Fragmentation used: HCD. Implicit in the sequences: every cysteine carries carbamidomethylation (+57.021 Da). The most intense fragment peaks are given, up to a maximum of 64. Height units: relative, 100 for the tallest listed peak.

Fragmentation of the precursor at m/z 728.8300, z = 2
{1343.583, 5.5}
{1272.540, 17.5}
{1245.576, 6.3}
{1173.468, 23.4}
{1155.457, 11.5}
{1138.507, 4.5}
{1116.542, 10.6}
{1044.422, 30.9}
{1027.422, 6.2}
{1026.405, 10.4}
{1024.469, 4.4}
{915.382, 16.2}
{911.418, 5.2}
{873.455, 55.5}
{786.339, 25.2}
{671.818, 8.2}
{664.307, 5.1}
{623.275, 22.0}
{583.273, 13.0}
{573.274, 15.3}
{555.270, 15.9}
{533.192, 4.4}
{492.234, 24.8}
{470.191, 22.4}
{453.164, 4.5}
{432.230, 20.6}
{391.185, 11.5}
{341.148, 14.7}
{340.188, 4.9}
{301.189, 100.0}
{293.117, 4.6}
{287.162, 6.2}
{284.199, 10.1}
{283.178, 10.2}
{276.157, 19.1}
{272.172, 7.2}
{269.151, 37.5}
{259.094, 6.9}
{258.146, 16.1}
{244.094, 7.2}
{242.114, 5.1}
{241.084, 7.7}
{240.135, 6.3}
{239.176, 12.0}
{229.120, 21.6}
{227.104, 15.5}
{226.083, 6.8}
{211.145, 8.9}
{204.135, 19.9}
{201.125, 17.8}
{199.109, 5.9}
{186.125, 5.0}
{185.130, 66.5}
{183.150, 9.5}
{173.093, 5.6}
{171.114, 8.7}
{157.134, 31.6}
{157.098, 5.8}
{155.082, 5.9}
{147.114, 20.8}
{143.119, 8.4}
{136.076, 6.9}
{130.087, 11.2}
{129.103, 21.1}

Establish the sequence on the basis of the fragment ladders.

Given a precursor m/z of 728.8300 and a charge of 2+, the neutral mass equals 1455.645 Da.

y series | from C-terminus | start H2O + H+ (19.018):
y1 147.114: +128.096 = K
y2 276.157: +129.043 = E
y3 391.185: +115.028 = D
y4 492.234: +101.049 = T
y5 623.275: +131.041 = M
y6 786.339: +163.064 = Y
y7 915.382: +129.043 = E
y8 1044.422: +129.040 = E
y9 1173.468: +129.046 = E
y10 1272.540: +99.072 = V
y11 1343.583: +71.043 = A
From: last y ion; to: whole peptide (MH+); difference: 113.07 = L/I

b ladder (N-terminus first), start = proton (1.007):
b2 185.130: +184.123 = a gap that may be A + L/I (this step gives no order)
b3 284.199: +99.069 = V

Match: IAVEEEYMTDEK, calculated mass 1455.644 Da. Note that the steps do not separate L from I.

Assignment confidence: high
Interpreted peaks:
| m/z | ion |
|---|---|
| 185.130 | b2+ |
| 157.134 | a2+ |
| 1044.422 | y8+ |
| 786.339 | y6+ |
| 492.234 | y4+ |
| 1173.468 | y9+ |
| 623.275 | y5+ |
| 129.103 | y1-H2O+ |
| 147.114 | y1+ |
| 276.157 | y2+ |
| 1272.540 | y10+ |
| 915.382 | y7+ |
| 258.146 | y2-H2O+ |
| 1155.457 | y9-H2O+ |
| 391.185 | y3+ |
| 130.087 | y1-NH3+ |
| 284.199 | b3+ |
| 136.076 | imm(Y) |
| 1343.583 | y11+ |
Probably co-isolated: LPENEPGSSIMPGK, charge 2, m/z 728.36; its peaks: y2+ 204.135, b2+ 211.145, y3+ 301.189, b3+ 340.188, y4+ 432.230, b5+ 583.273, y9+ 873.455, b9+ 911.418, y11+ 1116.542